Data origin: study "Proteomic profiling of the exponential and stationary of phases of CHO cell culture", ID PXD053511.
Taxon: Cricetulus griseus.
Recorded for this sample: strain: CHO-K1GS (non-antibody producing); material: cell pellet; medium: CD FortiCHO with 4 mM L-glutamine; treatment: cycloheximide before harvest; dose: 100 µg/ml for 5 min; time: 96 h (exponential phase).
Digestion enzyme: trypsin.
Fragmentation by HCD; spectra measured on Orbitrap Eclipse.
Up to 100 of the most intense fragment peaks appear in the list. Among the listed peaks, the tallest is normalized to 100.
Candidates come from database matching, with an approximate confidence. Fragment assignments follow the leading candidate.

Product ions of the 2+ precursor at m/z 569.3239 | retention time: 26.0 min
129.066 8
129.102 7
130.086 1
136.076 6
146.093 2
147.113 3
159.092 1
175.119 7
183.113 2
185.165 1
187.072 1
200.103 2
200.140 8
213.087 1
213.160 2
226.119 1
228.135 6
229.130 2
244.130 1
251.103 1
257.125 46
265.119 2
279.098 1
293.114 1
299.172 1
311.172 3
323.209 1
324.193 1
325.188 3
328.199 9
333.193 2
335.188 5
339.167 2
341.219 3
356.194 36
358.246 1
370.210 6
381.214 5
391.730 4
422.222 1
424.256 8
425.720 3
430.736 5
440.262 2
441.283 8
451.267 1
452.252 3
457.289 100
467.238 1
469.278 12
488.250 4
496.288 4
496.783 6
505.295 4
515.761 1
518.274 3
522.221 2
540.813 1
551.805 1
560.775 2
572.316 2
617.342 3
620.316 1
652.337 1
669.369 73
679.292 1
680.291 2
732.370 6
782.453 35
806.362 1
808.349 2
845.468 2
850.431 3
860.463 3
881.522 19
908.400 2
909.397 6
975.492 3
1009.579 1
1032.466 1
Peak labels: 175.119 (y1 +R), 457.289 (y4 +PGK), 572.316 (y5 +D), 669.369 (y6 +P), 335.188 (y6++), 782.453 (y7 +L), 391.730 (y7++), 881.522 (y8 +V), 1009.579 (y9 +Q), 505.295 (y9++), 540.813 (y10++ +A), 129.066 (b2 +GA), 257.125 (b3 +Q), 356.194 (b4 +V), 469.278 (b5 +L), 440.262 (y4-NH3), 652.337 (y6-NH3), 496.288 (y9-H2O++), 496.783 (y9-NH3++), 339.167 (b4-NH3), 451.267 (b5-H2O), 452.252 (b5-NH3), 229.130 (a3), 328.199 (a4), 441.283 (a5), 185.165 (internal VL-CO), 200.103 (internal AQ), 200.140 (internal QV-CO), 213.087 (internal PD), 213.160 (internal VL), 228.135 (internal QV), 299.172 (internal AQV), 341.219 (internal QVL)
Matches: {"GAQVLPDPGKR": 0.99}
PTMs: none
Theoretical neutral mass: 1136.6302 Da
Bond coverage: 8 of 10
From protein: MKI67 FHA domain-interacting nucleolar phosphoprotein (Nifk, G3H134)
Residues whose order the peaks leave open: P8-K10